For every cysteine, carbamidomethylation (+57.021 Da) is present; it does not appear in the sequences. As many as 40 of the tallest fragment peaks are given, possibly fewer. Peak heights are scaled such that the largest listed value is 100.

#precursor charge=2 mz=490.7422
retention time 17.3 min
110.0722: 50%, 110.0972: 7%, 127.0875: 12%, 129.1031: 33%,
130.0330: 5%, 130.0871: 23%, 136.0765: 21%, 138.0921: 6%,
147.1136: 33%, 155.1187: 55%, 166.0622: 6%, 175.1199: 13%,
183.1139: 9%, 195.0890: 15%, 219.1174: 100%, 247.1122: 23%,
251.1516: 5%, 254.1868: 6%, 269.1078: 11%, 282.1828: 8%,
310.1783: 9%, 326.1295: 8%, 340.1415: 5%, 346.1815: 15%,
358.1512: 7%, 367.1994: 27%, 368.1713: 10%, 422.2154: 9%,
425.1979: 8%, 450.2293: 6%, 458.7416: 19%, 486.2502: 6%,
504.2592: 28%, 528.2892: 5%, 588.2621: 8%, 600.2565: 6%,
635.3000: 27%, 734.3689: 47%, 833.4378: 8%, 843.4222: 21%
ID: M(+15.99)VVMHGYK
Est. probability: 99%
Not ruled out: nothing close
Modified residues: oxidation on M1; Elemental formula: C43H69N11O11S2; Theoretical neutral mass: 979.4619 Da; Error: +8.1 ppm; Share of listed intensity explained: 74%; Bonds covered: 7 of 7
Peak labels:
110.0722  imm(H)
129.1031  y1-H2O
130.0871  y1-NH3
136.0765  imm(Y)
147.1136  y1
183.1139  b2-CH4SO
195.0890  HG internal
219.1174  a2
247.1122  b2
269.1078  MH internal
282.1828  b3-CH4SO
310.1783  y2
326.1295  MHG internal
346.1815  b3
358.1512  HGY internal
367.1994  y3
425.1979  VMHG internal
458.7416  precursor-CH4SO 2+
486.2502  y4-H2O
504.2592  y4
635.3000  y5
734.3689  y6
833.4378  y7

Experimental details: Biological source: Homo sapiens. Proteins were digested with trypsin. Note that fragmentation was by HCD.